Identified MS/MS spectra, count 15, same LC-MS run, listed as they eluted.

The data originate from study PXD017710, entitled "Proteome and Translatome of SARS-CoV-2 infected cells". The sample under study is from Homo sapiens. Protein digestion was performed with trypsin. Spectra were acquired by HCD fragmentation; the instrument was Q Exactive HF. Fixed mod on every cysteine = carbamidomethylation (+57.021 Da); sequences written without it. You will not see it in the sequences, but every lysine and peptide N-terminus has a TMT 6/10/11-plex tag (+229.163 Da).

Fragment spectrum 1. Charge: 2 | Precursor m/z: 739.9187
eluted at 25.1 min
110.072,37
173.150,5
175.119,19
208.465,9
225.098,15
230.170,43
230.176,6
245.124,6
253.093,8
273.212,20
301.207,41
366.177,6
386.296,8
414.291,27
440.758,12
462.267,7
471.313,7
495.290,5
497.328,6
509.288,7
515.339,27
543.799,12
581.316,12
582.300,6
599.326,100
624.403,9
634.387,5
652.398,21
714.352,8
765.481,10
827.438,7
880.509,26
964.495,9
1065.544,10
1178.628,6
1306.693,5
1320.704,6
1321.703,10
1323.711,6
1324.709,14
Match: ALTHIDHSLSR
Confidence: almost certain, 99%
Matched intensity: 88%
Fragment annotation: 110.07 = imm H | 175.12 = y1 | 225.10 = int. HS | 230.17 = whole tag | 245.12 = y2-NH3 | 253.09 = int. DH | 273.21 = a1 | 301.21 = b1 | 366.18 = int. HID | 386.30 = a2 | 414.29 = b2 | 440.76 = b6^2+ | 462.27 = y4 | 497.33 = b3-H2O | 509.29 = b7^2+ | 515.34 = b3 | 543.80 = b8-H2O^2+ | 581.32 = y5-H2O | 582.30 = y5-NH3 | 599.33 = y5 | 624.40 = a4 | 634.39 = b4-H2O | 652.40 = b4 | 714.35 = y6 | 765.48 = b5 | 827.44 = y7 | 880.51 = b6 | 964.50 = y8 | 1065.54 = y9 | 1178.63 = y10

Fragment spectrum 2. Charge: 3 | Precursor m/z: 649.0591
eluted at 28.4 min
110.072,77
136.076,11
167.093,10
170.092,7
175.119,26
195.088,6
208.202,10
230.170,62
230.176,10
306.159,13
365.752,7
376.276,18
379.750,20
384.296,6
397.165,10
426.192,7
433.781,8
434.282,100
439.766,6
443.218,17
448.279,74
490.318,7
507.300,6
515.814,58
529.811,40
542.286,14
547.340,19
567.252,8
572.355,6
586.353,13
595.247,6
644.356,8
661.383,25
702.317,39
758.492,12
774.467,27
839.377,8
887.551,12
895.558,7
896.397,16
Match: KGNHYILNGNK
Confidence: almost certain, 99%
Matched intensity: 52%
Fragment annotation: 110.07 = imm H | 136.08 = imm Y | 230.17 = whole tag | 376.28 = y1 | 379.75 = b3^2+ | 439.77 = b4-NH3^2+ | 448.28 = b4^2+ | 490.32 = y2 | 529.81 = b5^2+ | 547.34 = y3 | 586.35 = b6^2+ | 644.36 = y4-NH3 | 661.38 = y4 | 758.49 = b3 | 774.47 = y5 | 887.55 = y6 | 895.56 = b4

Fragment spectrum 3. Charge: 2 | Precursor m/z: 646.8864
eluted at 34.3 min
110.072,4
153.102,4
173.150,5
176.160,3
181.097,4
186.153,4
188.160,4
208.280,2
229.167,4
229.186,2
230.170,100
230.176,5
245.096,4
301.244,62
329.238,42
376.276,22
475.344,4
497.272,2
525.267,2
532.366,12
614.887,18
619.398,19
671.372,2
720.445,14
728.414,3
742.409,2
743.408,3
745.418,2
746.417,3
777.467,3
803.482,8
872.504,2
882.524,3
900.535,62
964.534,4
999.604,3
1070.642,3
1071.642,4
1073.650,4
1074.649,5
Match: VPM[+15.9949]TSGVK
Confidence: almost certain, 99%
Matched intensity: 81%
Fragment annotation: 230.17 = whole tag | 301.24 = a1 | 329.24 = b1 | 376.28 = y1 | 475.34 = y2 | 532.37 = y3 | 614.89 = precursor-CH4SO^2+ | 619.40 = y4 | 720.45 = y5 | 803.48 = y6-CH4SO | 900.54 = y7-CH4SO | 964.53 = y7

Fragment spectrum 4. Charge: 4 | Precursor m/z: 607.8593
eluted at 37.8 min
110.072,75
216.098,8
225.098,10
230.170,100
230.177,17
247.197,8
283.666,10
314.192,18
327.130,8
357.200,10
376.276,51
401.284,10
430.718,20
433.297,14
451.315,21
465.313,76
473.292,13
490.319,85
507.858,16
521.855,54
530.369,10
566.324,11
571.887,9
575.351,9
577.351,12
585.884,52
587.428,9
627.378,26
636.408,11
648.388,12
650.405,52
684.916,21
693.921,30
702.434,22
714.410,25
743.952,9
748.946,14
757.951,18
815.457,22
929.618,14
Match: KLTQIQESQVTSHNK
Confidence: almost certain, 99%
Matched intensity: 77%
Fragment annotation: 110.07 = imm H | 216.10 = int. SQ | 225.10 = int. SH | 230.17 = whole tag | 314.19 = y3^2+ | 376.28 = y1 | 401.28 = b3^2+ | 465.31 = b4^2+ | 473.29 = y2-NH3 | 490.32 = y2 | 521.86 = b5^2+ | 585.88 = b6^2+ | 587.43 = b1 | 627.38 = y3 | 650.41 = b7^2+ | 684.92 = b8-H2O^2+ | 693.92 = b8^2+ | 714.41 = y4 | 748.95 = b9-H2O^2+ | 757.95 = b9^2+ | 815.46 = y5 | 929.62 = b4

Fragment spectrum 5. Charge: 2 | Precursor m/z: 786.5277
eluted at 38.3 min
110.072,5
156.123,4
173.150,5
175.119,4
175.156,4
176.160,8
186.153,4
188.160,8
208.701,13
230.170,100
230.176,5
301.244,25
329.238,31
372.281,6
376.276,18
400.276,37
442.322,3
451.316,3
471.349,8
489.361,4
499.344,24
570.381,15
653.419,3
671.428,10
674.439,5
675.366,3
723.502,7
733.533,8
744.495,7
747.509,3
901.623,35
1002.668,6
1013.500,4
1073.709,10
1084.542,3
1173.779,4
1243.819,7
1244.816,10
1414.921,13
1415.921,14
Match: VAVATPAKK
Confidence: almost certain, 99%
Matched intensity: 71%
Fragment annotation: 230.17 = whole tag | 301.24 = a1 | 329.24 = b1 | 372.28 = a2 | 376.28 = y1 | 400.28 = b2 | 451.32 = y4^2+ | 471.35 = a3 | 499.34 = b3 | 570.38 = b4 | 653.42 = b5-H2O | 671.43 = b5 | 733.53 = y2 | 901.62 = y4 | 1002.67 = y5 | 1073.71 = y6 | 1243.82 = y8

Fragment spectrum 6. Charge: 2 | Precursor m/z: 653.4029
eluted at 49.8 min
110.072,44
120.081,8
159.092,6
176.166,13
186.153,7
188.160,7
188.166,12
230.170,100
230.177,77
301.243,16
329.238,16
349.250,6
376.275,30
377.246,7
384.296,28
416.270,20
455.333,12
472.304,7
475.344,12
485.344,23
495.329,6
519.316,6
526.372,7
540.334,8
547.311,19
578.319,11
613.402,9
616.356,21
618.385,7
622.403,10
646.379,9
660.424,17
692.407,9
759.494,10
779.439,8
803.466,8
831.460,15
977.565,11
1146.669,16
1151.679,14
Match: VSMVGQVK
Confidence: almost certain, 99%
Matched intensity: 44%
Fragment annotation: 230.17 = whole tag | 301.24 = a1 | 329.24 = b1 | 376.28 = y1 | 416.27 = b2 | 475.34 = y2 | 519.32 = a3 | 547.31 = b3 | 618.39 = a4 | 646.38 = b4 | 660.42 = y4 | 759.49 = y5 | 803.47 = a6 | 831.46 = b6 | 977.57 = y7

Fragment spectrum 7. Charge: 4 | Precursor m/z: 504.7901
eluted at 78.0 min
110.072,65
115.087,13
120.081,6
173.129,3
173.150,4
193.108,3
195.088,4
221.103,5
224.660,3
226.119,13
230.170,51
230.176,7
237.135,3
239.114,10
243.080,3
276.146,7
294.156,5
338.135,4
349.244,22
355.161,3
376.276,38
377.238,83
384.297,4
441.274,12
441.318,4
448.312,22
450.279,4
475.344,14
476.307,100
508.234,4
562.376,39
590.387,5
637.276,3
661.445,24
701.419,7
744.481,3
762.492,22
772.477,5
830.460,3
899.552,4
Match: FVPQEMGVHTVSVK
Confidence: almost certain, 99%
Matched intensity: 88%
Fragment annotation: 110.07 = imm H | 120.08 = imm F | 221.10 = int. HT-H2O | 226.12 = int. PQ | 230.17 = whole tag | 237.14 = int. VH | 239.11 = int. HT | 294.16 = int. GVH | 349.24 = a1 | 355.16 = int. PQE | 376.28 = y1 | 377.24 = b1 | 441.27 = y6-H2O^2+ | 448.31 = a2 | 450.28 = y6^2+ | 475.34 = y2 | 476.31 = b2 | 562.38 = y3 | 661.45 = y4 | 701.42 = b4 | 744.48 = y5-H2O | 762.49 = y5 | 830.46 = b5 | 899.55 = y6

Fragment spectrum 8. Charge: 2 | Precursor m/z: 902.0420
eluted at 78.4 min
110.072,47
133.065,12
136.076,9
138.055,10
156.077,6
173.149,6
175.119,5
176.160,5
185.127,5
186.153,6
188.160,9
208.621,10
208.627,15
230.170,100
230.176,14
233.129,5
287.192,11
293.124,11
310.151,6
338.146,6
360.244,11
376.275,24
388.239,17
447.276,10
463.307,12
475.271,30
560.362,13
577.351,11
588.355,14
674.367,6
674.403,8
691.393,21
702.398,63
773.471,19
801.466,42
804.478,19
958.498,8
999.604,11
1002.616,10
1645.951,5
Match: GTSLNVVVLNNSK
Confidence: almost certain, 99%
Matched intensity: 69%
Fragment annotation: 230.17 = whole tag | 287.19 = b1 | 360.24 = a2 | 376.28 = y1 | 388.24 = b2 | 447.28 = a3 | 463.31 = y2 | 475.27 = b3 | 560.36 = a4 | 577.35 = y3 | 588.36 = b4 | 674.37 = y4-NH3 | 674.40 = a5 | 691.39 = y4 | 702.40 = b5 | 773.47 = a6 | 801.47 = b6 | 804.48 = y5 | 999.60 = b8 | 1002.62 = y7

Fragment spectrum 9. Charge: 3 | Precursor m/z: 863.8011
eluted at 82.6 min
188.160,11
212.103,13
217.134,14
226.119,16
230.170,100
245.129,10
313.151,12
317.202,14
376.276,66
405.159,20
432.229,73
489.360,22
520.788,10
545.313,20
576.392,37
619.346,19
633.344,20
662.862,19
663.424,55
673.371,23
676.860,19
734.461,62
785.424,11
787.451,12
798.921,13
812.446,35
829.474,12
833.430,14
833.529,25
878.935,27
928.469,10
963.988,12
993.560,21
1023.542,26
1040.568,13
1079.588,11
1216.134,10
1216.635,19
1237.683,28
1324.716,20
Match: SDLQRPNPQSPFCVASSLK
Confidence: almost certain, 99%
Matched intensity: 92%
Fragment annotation: 212.10 = int. PN | 217.13 = int. PF-CO | 226.12 = int. PQ | 230.17 = whole tag | 245.13 = int. PF | 313.15 = int. PQS | 317.20 = b1 | 376.28 = y1 | 405.16 = int. PFC | 432.23 = b2 | 489.36 = y2 | 520.79 = b7^2+ | 545.31 = b3 | 576.39 = y3 | 619.35 = y9^2+ | 633.34 = b9^2+ | 662.86 = y10^2+ | 663.42 = y4 | 673.37 = b4 | 676.86 = b10^2+ | 734.46 = y5 | 798.92 = b12^2+ | 812.45 = b5-NH3 | 829.47 = b5 | 833.53 = y6 | 878.94 = b13^2+ | 928.47 = b14^2+ | 963.99 = b15^2+ | 993.56 = y7 | 1023.54 = b7-NH3 | 1040.57 = b7 | 1079.59 = y17^2+ | 1237.68 = y9 | 1324.72 = y10

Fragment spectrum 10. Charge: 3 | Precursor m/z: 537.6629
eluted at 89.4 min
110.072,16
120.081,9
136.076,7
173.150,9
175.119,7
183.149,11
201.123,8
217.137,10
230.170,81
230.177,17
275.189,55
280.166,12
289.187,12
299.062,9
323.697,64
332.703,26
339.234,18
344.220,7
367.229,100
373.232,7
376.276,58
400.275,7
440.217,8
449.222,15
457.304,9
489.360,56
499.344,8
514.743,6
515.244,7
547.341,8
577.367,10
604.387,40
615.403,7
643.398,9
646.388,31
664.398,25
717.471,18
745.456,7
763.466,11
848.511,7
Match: HPLSVMLDLK
Confidence: almost certain, 99%
Matched intensity: 72%
Fragment annotation: 110.07 = imm H | 201.12 = int. LS | 230.17 = whole tag | 289.19 = b3^2+ | 323.70 = b4-H2O^2+ | 332.70 = b4^2+ | 339.23 = a1 | 367.23 = b1 | 373.23 = b5-H2O^2+ | 376.28 = y1 | 489.36 = y2 | 577.37 = b3 | 604.39 = y3 | 646.39 = b4-H2O | 664.40 = b4 | 717.47 = y4 | 745.46 = b5-H2O | 763.47 = b5 | 848.51 = y5

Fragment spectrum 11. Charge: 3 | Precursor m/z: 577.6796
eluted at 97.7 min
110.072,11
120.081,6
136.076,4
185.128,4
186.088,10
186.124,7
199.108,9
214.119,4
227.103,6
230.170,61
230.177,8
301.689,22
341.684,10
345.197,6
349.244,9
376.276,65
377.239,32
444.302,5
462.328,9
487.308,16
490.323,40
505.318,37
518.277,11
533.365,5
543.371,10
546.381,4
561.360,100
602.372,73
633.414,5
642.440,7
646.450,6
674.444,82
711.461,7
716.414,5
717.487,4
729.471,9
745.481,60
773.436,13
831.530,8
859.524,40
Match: FIALANVGNPEK
Confidence: almost certain, 99%
Matched intensity: 88%
Fragment annotation: 120.08 = imm F | 185.13 = int. IA | 186.09 = int. AN | 186.12 = int. NV-CO | 199.11 = int. PE-CO | 214.12 = int. NV | 227.10 = int. PE | 230.17 = whole tag | 301.69 = y3^2+ | 349.24 = a1 | 376.28 = y1 | 377.24 = b1 | 462.33 = a2 | 487.31 = y2-H2O | 490.32 = b2 | 505.32 = y2 | 533.37 = a3 | 561.36 = b3 | 602.37 = y3 | 646.45 = a4 | 674.44 = b4 | 716.41 = y4 | 717.49 = a5 | 745.48 = b5 | 773.44 = y5 | 831.53 = a6 | 859.52 = b6

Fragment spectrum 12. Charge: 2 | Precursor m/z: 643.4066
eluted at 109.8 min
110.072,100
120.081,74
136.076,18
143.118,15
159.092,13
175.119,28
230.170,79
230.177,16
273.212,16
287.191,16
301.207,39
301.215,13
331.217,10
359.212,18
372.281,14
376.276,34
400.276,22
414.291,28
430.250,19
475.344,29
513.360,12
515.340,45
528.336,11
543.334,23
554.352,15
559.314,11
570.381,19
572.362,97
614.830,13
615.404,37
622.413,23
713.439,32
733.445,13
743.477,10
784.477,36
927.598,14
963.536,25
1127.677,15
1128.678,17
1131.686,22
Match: EAIVAALLTR
Confidence: almost certain, 99%
Matched intensity: 30%
Fragment annotation: 175.12 = y1 | 230.17 = whole tag | 287.19 = y5^2+ | 331.22 = a1 | 359.21 = b1 | 430.25 = b2 | 515.34 = a3 | 543.33 = b3 | 713.44 = b5 | 743.48 = y7 | 784.48 = b6 | 927.60 = y9

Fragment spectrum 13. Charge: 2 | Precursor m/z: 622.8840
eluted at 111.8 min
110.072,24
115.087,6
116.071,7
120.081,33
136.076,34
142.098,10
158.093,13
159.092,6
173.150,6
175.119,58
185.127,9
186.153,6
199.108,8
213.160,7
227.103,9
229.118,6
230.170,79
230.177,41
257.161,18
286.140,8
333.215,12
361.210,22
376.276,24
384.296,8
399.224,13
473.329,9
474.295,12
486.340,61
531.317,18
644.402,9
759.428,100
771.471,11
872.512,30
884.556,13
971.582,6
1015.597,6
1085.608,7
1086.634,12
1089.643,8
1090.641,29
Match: MLGLDLVVR
Confidence: almost certain, 99%
Matched intensity: 62%
Fragment annotation: 158.09 = y1-NH3 | 175.12 = y1 | 213.16 = int. LV | 229.12 = int. LD | 230.17 = whole tag | 257.16 = y2-NH3 | 286.14 = int. GLD | 333.22 = a1 | 361.21 = b1 | 399.22 = int. LGLD | 474.30 = b2 | 486.34 = y4 | 531.32 = b3 | 644.40 = b4 | 759.43 = b5 | 771.47 = y7 | 872.51 = b6 | 884.56 = y8 | 971.58 = b7

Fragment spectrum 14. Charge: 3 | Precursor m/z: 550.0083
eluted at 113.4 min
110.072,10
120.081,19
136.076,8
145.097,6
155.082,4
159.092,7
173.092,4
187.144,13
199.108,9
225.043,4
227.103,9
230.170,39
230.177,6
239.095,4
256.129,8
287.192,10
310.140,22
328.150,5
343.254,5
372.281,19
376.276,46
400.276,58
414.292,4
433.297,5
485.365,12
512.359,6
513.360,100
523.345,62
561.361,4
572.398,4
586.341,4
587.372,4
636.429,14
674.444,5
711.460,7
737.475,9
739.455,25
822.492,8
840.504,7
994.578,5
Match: GIIPETATLFK
Confidence: almost certain, 99%
Matched intensity: 83%
Fragment annotation: 120.08 = imm F | 145.10 = int. TA-CO | 155.08 = int. TA-H2O | 173.09 = int. TA | 199.11 = int. PE-CO | 227.10 = int. PE | 230.17 = whole tag | 287.19 = b1 | 310.14 = int. PET-H2O | 328.15 = int. PET | 372.28 = a2 | 376.28 = y1 | 400.28 = b2 | 485.37 = a3 | 513.36 = b3 | 523.35 = y2 | 636.43 = y3 | 711.46 = a5 | 737.48 = y4 | 739.46 = b5 | 822.49 = b6-H2O | 840.50 = b6 | 994.58 = b8-H2O

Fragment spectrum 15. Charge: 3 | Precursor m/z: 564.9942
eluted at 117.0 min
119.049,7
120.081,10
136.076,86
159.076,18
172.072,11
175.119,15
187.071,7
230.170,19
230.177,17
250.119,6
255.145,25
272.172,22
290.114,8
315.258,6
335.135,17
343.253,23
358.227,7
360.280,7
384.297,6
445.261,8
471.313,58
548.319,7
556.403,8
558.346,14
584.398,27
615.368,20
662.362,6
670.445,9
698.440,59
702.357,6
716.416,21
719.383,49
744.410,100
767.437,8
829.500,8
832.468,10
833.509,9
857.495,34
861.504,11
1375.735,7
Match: LQLNYLGNYIPR
Confidence: almost certain, 99%
Matched intensity: 61%
Fragment annotation: 136.08 = imm Y | 172.07 = int. GN | 175.12 = y1 | 230.17 = whole tag | 255.15 = y2-NH3 | 272.17 = y2 | 315.26 = a1 | 335.14 = int. GNY | 343.25 = b1 | 471.31 = b2 | 548.32 = y4 | 556.40 = a3 | 584.40 = b3 | 662.36 = y5 | 670.45 = a4 | 698.44 = b4 | 702.36 = y6-NH3 | 719.38 = y6 | 832.47 = y7 | 833.51 = a5 | 861.50 = b5